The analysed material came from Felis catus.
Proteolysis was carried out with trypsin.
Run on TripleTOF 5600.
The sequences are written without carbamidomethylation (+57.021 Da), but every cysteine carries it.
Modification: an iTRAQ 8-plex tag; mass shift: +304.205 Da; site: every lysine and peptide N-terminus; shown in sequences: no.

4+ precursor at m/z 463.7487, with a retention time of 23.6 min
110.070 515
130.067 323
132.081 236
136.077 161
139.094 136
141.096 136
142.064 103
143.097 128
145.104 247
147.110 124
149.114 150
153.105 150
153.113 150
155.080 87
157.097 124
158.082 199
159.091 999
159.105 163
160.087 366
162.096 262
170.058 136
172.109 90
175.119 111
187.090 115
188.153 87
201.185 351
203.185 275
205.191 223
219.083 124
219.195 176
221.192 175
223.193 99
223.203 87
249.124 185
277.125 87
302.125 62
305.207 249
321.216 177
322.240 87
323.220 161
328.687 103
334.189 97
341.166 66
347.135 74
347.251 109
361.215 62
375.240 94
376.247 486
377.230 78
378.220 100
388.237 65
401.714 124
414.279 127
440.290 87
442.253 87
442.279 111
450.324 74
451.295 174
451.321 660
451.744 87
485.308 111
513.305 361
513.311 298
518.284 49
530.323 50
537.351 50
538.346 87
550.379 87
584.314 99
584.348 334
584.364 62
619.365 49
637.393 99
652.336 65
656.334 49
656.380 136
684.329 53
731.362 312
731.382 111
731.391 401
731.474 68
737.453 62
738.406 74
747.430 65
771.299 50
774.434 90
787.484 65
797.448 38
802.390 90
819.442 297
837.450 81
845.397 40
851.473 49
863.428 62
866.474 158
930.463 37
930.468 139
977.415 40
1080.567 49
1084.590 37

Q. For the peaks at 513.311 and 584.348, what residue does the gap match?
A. The separation is 71.037, consistent with alanine (A) at residue mass 71.037.

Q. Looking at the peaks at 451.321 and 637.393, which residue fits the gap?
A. With a residue mass of 186.079, tryptophan (W) matches the gap of 186.072.

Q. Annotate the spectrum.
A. 451.321 y1, 637.393 y2, 376.247 b1, 513.311 b2, 584.348 b3, 731.382 b4, 401.714 b5 2+, 930.468 b6, 485.308 a2, 110.070 imm H, 159.091 imm W

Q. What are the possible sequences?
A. AHAM[+15.9949]AQVDAWK
Posterior probability: 99%

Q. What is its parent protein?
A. Acyl-CoA thioesterase 2 (LOC101092274, A0ABI8A1C5), residues 428 to 438.

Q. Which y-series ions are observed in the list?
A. y1 and y2.